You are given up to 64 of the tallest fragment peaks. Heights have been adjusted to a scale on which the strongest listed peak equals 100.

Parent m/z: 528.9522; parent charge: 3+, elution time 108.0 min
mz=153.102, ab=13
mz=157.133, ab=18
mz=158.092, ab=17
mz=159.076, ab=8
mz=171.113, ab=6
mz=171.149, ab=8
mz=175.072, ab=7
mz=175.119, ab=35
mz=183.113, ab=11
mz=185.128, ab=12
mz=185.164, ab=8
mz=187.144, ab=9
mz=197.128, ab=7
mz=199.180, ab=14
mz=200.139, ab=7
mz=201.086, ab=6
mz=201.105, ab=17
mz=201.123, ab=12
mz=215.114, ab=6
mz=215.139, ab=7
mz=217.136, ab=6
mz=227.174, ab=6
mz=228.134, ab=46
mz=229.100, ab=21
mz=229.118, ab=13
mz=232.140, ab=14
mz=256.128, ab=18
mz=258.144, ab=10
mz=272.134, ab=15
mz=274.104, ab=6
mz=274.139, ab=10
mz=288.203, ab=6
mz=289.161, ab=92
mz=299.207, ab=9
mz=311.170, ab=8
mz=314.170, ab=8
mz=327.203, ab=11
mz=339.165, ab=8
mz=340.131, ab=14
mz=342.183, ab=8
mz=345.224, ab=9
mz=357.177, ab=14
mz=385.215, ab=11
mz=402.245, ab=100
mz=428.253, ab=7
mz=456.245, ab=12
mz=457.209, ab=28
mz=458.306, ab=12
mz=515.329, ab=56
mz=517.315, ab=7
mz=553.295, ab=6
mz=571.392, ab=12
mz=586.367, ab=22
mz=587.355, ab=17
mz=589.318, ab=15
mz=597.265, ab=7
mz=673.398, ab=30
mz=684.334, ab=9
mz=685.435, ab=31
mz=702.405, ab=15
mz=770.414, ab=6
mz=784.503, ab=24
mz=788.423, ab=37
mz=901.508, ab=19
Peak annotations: y1 175.119; y2 232.140; y3 289.161; y4 402.245; y5 515.329; y6 586.367; y7 673.398; y8 788.423; y9 901.508; b3 228.134; b4 327.203; b5 456.245; b6 553.295; b7 684.334; y1-NH3 158.092; y2-NH3 215.114; y3-NH3 272.134; y4-NH3 385.215; y8-H2O 770.414; a3 200.139; a4 299.207; a5 428.253; AI-CO internal 157.133; SA internal 159.076; LG internal 171.113; AI internal 185.128; IL-CO internal 199.180; PM-CO internal 201.105; VE-CO internal 201.123; IL internal 227.174; PM internal 229.100; VE internal 229.118; DSA internal 274.104; PML internal 342.183; VEPM internal 457.209
Putative IDs:
- AGVVEPMLDSAILGGR (99%)
Modified residues: none; Formula: C68H117N19O22S; Bond coverage: 13 of 15; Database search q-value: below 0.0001; From protein: Acyl-CoA dehydrogenase family protein (SPO0775, Q5LVC7); Protein's organism: Ruegeria pomeroyi

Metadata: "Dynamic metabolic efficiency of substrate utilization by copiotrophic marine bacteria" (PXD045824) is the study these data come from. Species in the dataset: Alteromonas macleodii and Ruegeria pomeroyi DSS-3. Peptides were generated by digestion with trypsin. Acquisition instrument: Orbitrap Fusion.